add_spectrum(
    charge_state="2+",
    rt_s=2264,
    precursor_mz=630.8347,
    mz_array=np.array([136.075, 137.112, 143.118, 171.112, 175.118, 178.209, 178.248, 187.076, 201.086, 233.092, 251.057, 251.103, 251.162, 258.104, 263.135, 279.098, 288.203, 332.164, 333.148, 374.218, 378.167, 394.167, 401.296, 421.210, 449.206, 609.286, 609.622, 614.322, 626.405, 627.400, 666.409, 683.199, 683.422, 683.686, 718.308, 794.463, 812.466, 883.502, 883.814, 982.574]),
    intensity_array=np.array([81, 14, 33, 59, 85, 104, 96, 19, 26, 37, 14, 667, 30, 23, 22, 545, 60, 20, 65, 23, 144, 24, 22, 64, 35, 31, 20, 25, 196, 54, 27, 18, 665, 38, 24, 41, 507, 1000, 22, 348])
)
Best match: N(deam)YVAEGPQILR
Chance of being right: 0.98
Modifications: deamidation on N1 | Formula: C56H89N15O18 | Theoretical neutral mass: 1259.6510 Da | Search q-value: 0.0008
Peak annotations: 175.118 (y1+ +R) | 288.203 (y2+ +L) | 626.405 (y5+ +PQI) | 683.422 (y6+ +G) | 812.466 (y7+ +E) | 883.502 (y8+ +A) | 982.574 (y9+ +V) | 279.098 (b2+ +N(deam)Y) | 378.167 (b3+ +V) | 449.206 (b4+ +A) | 794.463 (y7-H2O+) | 251.103 (a2+) | 421.210 (a4+) | 143.118 (internal VA-CO) | 171.112 (internal VA) | 201.086 (internal AE) | 136.075 (immonium Y)

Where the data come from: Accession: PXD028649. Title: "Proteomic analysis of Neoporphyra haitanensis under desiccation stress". organism=Pyropia haitanensis. The sample: material: thalli; treatment: hydrated (control). The sample was digested using trypsin. Run on Orbitrap Fusion Lumos, fragmented with HCD.